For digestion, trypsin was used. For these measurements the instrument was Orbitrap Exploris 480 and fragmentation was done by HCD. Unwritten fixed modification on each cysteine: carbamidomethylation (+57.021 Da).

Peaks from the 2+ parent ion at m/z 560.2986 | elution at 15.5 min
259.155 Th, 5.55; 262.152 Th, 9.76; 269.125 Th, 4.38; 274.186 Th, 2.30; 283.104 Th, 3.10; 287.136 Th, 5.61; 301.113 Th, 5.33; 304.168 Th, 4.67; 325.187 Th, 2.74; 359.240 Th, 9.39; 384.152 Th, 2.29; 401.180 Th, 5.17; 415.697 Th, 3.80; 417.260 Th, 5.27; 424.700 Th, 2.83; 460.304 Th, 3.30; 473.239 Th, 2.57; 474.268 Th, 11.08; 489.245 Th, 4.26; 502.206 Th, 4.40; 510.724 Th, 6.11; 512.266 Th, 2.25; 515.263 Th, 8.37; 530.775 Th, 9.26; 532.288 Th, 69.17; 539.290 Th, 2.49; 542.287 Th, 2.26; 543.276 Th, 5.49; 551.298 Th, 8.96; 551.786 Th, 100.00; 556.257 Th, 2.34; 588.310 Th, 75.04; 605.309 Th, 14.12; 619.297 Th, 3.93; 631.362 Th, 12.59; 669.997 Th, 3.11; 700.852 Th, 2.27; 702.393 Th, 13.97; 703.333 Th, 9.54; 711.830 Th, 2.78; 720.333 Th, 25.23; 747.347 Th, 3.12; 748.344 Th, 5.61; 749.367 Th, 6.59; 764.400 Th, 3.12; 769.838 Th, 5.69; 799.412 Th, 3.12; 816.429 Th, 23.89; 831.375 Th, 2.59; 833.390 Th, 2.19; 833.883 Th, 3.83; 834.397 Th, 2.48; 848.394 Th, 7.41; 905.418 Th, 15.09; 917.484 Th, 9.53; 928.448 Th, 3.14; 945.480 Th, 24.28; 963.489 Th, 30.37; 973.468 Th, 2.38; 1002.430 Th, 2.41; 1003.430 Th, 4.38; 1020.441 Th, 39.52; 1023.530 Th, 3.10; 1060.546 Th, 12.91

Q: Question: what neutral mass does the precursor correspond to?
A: The calculation (m/z − 1.00728) × 2 returns 1118.583 Da.

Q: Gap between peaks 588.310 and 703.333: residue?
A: gap=115.023; residue=aspartate (D); residue mass=115.027

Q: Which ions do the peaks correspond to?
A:
ion	m/z
y_4	489.25
y_5	588.31
y_6	703.33
y_8	963.49
b_3	417.26
b_4	532.29
b_5	631.36
b_6	702.39
b_7	816.43
b_8	945.48
b_8²⁺	473.24
y_2-NH3	287.14
y_3-NH3	401.18
b_4-NH3	515.26
b_7-NH3	799.41
b_8-NH3	928.45
a_8	917.48
precursor-H2O²⁺	551.30
precursor-NH3²⁺	551.79

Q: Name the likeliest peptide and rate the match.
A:
1. RFIDVANER: very high

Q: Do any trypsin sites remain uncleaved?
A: 1, after R1.

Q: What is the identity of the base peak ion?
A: For m/z 551.786, the assignment is precursor-NH3²⁺: the whole peptide after loss of ammonia.